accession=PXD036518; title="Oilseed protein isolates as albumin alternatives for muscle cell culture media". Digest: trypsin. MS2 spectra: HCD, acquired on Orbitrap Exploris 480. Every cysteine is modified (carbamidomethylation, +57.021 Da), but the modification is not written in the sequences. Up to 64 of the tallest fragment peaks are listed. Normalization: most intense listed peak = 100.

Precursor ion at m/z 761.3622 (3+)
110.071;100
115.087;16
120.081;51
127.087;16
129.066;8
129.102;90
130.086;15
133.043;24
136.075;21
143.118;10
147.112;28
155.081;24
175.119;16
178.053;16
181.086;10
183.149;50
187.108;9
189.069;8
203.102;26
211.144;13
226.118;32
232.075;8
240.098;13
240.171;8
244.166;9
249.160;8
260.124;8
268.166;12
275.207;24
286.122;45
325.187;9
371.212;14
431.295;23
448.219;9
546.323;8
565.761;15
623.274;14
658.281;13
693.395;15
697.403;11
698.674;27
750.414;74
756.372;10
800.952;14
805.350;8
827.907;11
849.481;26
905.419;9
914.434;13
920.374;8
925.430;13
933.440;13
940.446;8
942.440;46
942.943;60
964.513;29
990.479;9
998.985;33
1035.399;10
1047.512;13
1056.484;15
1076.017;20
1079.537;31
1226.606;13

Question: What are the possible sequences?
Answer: MGPLGGDKGNEFDDVGFDGVKK (confidence 99%)

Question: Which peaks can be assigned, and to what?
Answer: 120.08: Imm-F; 127.09: int GP-28; 129.10: y1-18; 130.09: y1-17; 147.11: y1; 155.08: int GP; 183.15: int PL-28; 189.07: b2; 211.14: int PL; 268.17: int GPL; 275.21: y2; 286.12: b3; 325.19: int GPLG; 431.30: y4; 546.32: y5; 693.40: y6; 698.67: y20^3; 750.41: y7; 756.37: b8; 827.91: y15^2; 849.48: y8; 905.42: y17-17^2; 933.44: y18-18^2; 942.44: y18^2; 942.94: y18^2 M+1; 964.51: y9; 990.48: y19-17^2; 998.99: y19^2; 1047.51: y20^2; 1056.48: b11; 1076.02: y21^2; 1079.54: y10; 1226.61: y11